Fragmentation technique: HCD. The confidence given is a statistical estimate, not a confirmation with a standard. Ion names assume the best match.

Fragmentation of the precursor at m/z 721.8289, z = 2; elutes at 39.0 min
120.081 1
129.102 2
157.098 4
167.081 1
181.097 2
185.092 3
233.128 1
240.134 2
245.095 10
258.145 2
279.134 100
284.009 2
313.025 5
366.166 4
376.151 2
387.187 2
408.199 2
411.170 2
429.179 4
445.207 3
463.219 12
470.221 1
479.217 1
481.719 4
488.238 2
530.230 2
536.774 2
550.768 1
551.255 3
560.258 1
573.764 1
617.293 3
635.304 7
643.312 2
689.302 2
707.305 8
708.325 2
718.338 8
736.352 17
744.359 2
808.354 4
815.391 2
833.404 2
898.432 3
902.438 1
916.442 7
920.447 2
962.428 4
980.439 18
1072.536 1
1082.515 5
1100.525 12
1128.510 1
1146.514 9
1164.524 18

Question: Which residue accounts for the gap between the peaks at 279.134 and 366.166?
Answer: Observed difference: 87.032. Matching residue: serine (S). Residue mass: 87.032.

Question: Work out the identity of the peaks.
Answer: 279.134: y2 +PY; 366.166: y3 +S; 463.219: y4 +P; 707.305: y6 +PM[Oxidation]; 808.354: y7 +T; 258.145: b2 +KE; 387.187: b3 +E; 488.238: b4 +T; 635.304: b5 +F; 736.352: b6 +T; 833.404: b7 +P; 980.439: b8 +M[Oxidation]; 1164.524: b10 +PS; 445.207: y4-H2O; 643.312: y6-CH4SO; 689.302: y6-H2O; 744.359: y7-CH4SO; 240.134: b2-H2O; 470.221: b4-H2O; 617.293: b5-H2O; 718.338: b6-H2O; 815.391: b7-H2O; 408.199: b7-H2O++; 916.442: b8-CH4SO; 962.428: b8-H2O; 481.719: b8-H2O++; 1100.525: b10-CH4SO; 1146.514: b10-H2O; 573.764: b10-H2O++; 157.098: PS-CO internal; 167.081: PS-H2O internal; 185.092: PS internal; 245.095: PM[Oxidation] internal; 429.179: PM[Oxidation]PS internal; 479.217: ETFT internal; 120.081: imm(F)

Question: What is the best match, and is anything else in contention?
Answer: KEETFTPM[Oxidation]PSPY - 0.99

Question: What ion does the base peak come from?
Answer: Peak m/z 279.134 -> y2: the last 2 residues (PY), charge 1+.

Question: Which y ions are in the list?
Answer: y2, y3, y4, y6 and y7.